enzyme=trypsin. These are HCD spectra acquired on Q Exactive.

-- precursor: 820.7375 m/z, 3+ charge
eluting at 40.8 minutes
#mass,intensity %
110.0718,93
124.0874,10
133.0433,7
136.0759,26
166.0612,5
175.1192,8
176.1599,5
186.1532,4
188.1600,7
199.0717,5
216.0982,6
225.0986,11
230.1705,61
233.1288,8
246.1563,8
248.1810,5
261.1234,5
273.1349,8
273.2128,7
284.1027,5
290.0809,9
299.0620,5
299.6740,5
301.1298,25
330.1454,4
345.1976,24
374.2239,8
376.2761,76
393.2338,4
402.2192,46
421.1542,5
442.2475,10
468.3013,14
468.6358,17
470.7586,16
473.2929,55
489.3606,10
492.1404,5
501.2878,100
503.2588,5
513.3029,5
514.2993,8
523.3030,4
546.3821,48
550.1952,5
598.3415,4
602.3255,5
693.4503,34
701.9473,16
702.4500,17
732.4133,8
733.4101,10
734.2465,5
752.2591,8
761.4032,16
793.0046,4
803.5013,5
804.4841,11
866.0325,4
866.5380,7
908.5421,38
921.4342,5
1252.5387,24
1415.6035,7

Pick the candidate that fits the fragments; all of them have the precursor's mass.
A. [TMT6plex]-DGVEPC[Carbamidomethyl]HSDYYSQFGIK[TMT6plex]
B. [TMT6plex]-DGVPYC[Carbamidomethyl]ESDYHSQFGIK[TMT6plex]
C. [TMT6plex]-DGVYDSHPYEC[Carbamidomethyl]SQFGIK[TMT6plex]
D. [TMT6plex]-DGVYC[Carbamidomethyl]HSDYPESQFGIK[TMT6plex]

Answer: B
b and y ions with a match: 8 for A, 14 for B, 8 for C and 8 for D.

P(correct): 0.99
Marked peaks: 110.0718 [imm. H]; 133.0433 [imm. C(cam)]; 136.0759 [imm. Y]; 216.0982 [SQ internal]; 225.0986 [HS internal]; 230.1705 [intact tag]; 233.1288 [PY-28 internal]; 261.1234 [PY internal]; 273.1349 [YH-28 internal]; 290.0809 [C[Carbamidomethyl]E internal]; 301.1298 [YH internal]; 345.1976 [b1]; 374.2239 [a2]; 376.2761 [y1]; 402.2192 [b2]; 421.1542 [PYC[Carbamidomethyl] internal]; 473.2929 [a3]; 489.3606 [y2]; 492.1404 [C[Carbamidomethyl]ESD internal]; 501.2878 [b3]; 514.2993 [y7-18^2+]; 523.3030 [y7^2+]; 546.3821 [y3]; 550.1952 [PYC[Carbamidomethyl]E internal]; 598.3415 [b4]; 693.4503 [y4]; 733.4101 [a5]; 752.2591 [PYC[Carbamidomethyl]ESD internal]; 761.4032 [b5]; 804.4841 [y5-17]; 908.5421 [y6]; 921.4342 [b6]; 1252.5387 [b9]; 1415.6035 [b10]